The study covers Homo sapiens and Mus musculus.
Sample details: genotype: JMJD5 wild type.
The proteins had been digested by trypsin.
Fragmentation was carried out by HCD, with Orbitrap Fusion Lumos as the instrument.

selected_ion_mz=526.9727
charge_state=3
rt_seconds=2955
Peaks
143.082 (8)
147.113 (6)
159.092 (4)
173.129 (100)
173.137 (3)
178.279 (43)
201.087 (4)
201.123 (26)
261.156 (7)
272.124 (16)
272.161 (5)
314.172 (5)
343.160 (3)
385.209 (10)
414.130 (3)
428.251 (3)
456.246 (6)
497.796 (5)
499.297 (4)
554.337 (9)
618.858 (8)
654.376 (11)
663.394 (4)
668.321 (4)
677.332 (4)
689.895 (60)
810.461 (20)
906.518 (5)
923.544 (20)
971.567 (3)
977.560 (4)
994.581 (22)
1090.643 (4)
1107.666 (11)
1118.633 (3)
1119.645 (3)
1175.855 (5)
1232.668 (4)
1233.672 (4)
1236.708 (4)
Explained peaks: 143.082 is int AA; 147.113 is y1; 173.129 is a2; 201.087 is int AE; 201.123 is b2; 261.156 is y2; 272.124 is int AAE; 272.161 is b3; 314.172 is int AEL; 385.209 is int AAEL; 497.796 is y8^2; 554.337 is y9^2; 618.858 is y10^2; 654.376 is y11^2; 663.394 is y5; 689.895 is y12^2; 810.461 is y6; 906.518 is y7-NH3; 923.544 is y7; 977.560 is y8-NH3; 994.581 is y8; 1090.643 is y9-NH3; 1107.666 is y9; 1236.708 is y10
Best match: TVAAELAIFRVFNK
Est. probability: 99%
Mods: none; Calculated mass: 1577.8930 Da; Error: +2.1 ppm; Bond coverage: 10 of 13; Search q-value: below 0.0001; Measured neutral mass: 1577.896 Da